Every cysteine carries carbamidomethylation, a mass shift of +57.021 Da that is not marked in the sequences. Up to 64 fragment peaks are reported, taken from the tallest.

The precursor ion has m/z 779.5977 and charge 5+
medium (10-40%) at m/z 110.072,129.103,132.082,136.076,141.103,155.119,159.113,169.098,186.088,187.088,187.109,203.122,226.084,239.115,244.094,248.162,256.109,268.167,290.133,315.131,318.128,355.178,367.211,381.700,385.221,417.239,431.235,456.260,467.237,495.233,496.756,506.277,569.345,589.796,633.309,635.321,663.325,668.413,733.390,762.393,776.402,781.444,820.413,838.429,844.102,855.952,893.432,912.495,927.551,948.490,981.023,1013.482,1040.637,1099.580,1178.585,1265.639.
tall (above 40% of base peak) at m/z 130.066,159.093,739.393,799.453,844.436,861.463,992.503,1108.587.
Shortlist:
1) DKNHPAVVMWSVANEPASHLESAGYYLKMVIAHTK (high)
Monoisotopic mass: 3892.9393 Da
Mass error: +3.3 ppm
Explained intensity: 84%
Backbone bonds with an ion: 20 of 34
Protein: Beta-glucuronidase (GUSB, P08236)
Protein's organism: Homo sapiens
Neutral mass: 3892.952 Da
Assignments: 110.072 H immonium, 129.103 y1-H2O, 136.076 Y immonium, 141.103 internal PA-CO, 159.093 W immonium, 159.113 internal SV-CO, 169.098 internal PA, 186.088 internal AN, 187.109 internal SV, 226.084 internal NE-H2O, 239.115 b4-H2O^2, 244.094 internal NE, 248.162 y2, 268.167 internal PAV, 290.133 internal MW-CO, 315.131 internal ANE, 318.128 internal MW, 367.211 y3-H2O, 381.700 b7^2, 385.221 y3, 431.235 b8^2, 456.260 y4, 467.237 a4, 495.233 b4, 496.756 b9^2, 506.277 internal PASHL, 569.345 y5, 589.796 b10^2, 633.309 b11^2, 635.321 internal PASHLE, 663.325 b6, 668.413 y6, 739.393 y20^3, 762.393 b7, 781.444 y7-H2O, 799.453 y7, 844.102 y23^3, 844.436 b8-NH3, 855.952 y15^2, 861.463 b8, 912.495 y16^2, 927.551 y8, 981.023 y17^2, 992.503 b9, 1040.637 y9, 1099.580 y20-H2O^2, 1108.587 y20^2, 1178.585 b10, 1265.639 y23^2

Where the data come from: The biological source of the sample is Homo sapiens. Digestion of the proteins employed trypsin. Which fragmentation method? HCD.